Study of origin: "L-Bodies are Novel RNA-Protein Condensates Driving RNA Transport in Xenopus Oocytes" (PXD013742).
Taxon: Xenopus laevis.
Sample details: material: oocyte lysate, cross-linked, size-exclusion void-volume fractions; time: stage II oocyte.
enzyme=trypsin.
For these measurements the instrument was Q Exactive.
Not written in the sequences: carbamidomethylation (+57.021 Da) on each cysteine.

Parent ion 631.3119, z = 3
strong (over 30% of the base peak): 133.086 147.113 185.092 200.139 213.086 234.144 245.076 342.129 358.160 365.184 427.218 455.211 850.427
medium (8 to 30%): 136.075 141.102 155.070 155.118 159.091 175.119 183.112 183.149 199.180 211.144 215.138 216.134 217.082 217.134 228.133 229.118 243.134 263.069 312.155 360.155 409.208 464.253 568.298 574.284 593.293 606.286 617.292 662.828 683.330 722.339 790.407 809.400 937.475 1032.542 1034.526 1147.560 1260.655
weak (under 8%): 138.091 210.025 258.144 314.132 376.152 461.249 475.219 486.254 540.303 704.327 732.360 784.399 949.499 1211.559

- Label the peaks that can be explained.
  147.113 is y1 | 234.144 is y2 | 365.184 is y3 | 464.253 is y4 | 593.293 is y5 | 722.339 is y6 | 850.427 is y7 | 949.499 is y8 | 1211.559 is y10 | 606.286 is y10 2+ | 662.828 is y11 2+ | 211.144 is b2 | 455.211 is b4 | 568.298 is b5 | 216.134 is y2-H2O | 704.327 is y6-H2O | 1032.542 is y9-CH4SO | 1147.560 is y10-CH4SO | 574.284 is y10-CH4SO 2+ | 1260.655 is y11-CH4SO | 183.149 is a2 | 427.218 is a4 | 540.303 is a5 | 342.129 is int. PDE | 358.160 is int. DEI | 376.152 is int. IDM[Oxidation] | 475.219 is int. IDM[Oxidation]V | 486.254 is int. VKEE

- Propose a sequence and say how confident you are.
  IPDEIIDM[Oxidation]VKEEVMSK
Assignment confidence: 0.90
Alternatives: none